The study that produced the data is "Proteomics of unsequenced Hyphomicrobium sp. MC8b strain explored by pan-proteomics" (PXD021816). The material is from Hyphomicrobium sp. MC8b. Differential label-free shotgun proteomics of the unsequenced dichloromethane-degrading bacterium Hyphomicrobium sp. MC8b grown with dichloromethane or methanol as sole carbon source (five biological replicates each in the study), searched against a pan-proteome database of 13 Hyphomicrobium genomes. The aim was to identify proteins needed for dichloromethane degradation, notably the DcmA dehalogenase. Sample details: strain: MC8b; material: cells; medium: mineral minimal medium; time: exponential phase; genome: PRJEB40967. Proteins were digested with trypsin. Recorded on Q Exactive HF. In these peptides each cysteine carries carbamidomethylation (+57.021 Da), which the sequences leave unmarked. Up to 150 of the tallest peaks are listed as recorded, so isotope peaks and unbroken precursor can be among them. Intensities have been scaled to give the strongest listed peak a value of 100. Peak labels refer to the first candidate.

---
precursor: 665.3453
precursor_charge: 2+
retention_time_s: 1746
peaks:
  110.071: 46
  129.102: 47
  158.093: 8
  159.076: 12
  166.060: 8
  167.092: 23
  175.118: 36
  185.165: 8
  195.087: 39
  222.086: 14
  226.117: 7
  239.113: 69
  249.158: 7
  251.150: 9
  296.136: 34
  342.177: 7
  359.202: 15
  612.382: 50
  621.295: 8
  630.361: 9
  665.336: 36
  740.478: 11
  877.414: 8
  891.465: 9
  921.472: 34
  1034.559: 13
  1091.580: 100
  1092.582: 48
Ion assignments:
* 175.118 = y1
* 359.202 = y3
* 630.361 = y6
* 921.472 = y8
* 1034.559 = y9
* 1091.580 = y10
* 239.113 = b2
* 296.136 = b3
* 158.093 = y1-NH3
* 342.177 = y3-NH3
* 159.076 = internal SA
* 167.092 = internal HG-CO
* 195.087 = internal HG
* 110.071 = imm(H)
* 1092.582 = y10 isotope
Candidate sequences:
* THGLYQSALPSR (0.90)
Molecular formula: C58H92N18O18; Share of listed intensity explained: 69%; Backbone bonds with an ion: 6 of 11; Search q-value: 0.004; Neutral mass: 1328.676 Da